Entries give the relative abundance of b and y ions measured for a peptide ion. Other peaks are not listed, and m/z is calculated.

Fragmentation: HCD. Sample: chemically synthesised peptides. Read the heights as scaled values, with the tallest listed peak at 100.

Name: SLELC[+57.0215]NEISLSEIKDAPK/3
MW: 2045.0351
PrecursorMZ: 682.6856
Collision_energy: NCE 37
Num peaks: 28
147.113 12 y(1)+
201.123 100 b(2)+
244.166 42 y(2)+
315.203 19 y(3)+
330.166 37 b(3)+
336.208 1 y(6)++
430.230 18 y(4)+
443.250 5 b(4)+
500.787 3 y(9)++
544.303 8 y(10)++
558.325 25 y(5)+
600.845 5 y(11)++
603.281 1 b(5)+
671.409 14 y(6)+
717.324 2 b(6)+
722.388 3 y(13)++
800.451 10 y(7)+
802.403 8 y(14)++
858.945 2 y(15)++
887.483 36 y(8)+
923.467 2 y(16)++
1000.567 14 y(9)+
1046.482 1 b(9)+
1087.599 48 y(10)+
1200.683 17 y(11)+
1329.726 4 y(12)+
1443.769 5 y(13)+
1603.800 1 y(14)+

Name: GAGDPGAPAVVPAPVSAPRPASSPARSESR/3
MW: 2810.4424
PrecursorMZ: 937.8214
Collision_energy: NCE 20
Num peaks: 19
175.119 1 y(1)+
262.151 8 y(2)+
301.114 5 b(4)+
398.167 2 b(5)+
455.188 2 b(6)+
526.226 60 b(7)+
694.315 3 b(9)+
793.384 5 b(10)+
876.461 6 y(17)++
892.452 7 b(11)+
960.506 31 y(19)++
1010.040 18 y(20)++
1059.574 6 y(21)++
1095.093 2 y(22)++
1143.619 100 y(23)++
1207.649 3 y(25)++
1256.175 11 y(26)++
1256.663 10 b(15)+
1275.657 4 b(28)++

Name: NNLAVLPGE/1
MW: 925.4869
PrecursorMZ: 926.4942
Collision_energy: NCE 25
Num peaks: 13
205.082 1 y(2)+
229.093 9 b(2)+
302.135 28 y(3)+
342.177 22 b(3)+
413.214 52 b(4)+
415.219 43 y(4)+
512.283 100 b(5)+
514.287 3 y(5)+
585.324 2 y(6)+
625.367 62 b(6)+
698.408 1 y(7)+
722.420 2 b(7)+
779.441 1 b(8)+

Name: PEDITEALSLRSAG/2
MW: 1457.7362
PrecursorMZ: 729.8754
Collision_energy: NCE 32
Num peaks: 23
147.076 1 y(2)+
227.103 29 b(2)+
234.108 1 y(3)+
342.130 100 b(3)+
390.210 7 y(4)+
455.214 22 b(4)+
503.294 7 y(5)+
556.261 6 b(5)+
590.326 32 y(6)+
613.325 3 b(11)++
656.841 2 b(12)++
685.304 6 b(6)+
692.359 1 b(13)++
703.410 28 y(7)+
756.341 5 b(7)+
774.447 46 y(8)+
869.425 2 b(8)+
903.489 43 y(9)+
956.457 1 b(9)+
1004.537 94 y(10)+
1117.621 18 y(11)+
1232.648 45 y(12)+
1361.691 17 y(13)+

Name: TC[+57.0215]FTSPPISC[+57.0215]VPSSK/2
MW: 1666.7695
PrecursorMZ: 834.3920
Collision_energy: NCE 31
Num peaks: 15
147.113 5 y(1)+
234.145 5 y(2)+
262.086 44 b(2)+
321.177 4 y(3)+
409.154 17 b(3)+
418.230 37 y(4)+
510.202 4 b(4)+
517.298 3 y(5)+
536.279 16 y(10)++
764.361 5 y(7)+
974.498 19 y(9)+
1071.550 100 y(10)+
1158.582 19 y(11)+
1259.630 12 y(12)+
1406.698 5 y(13)+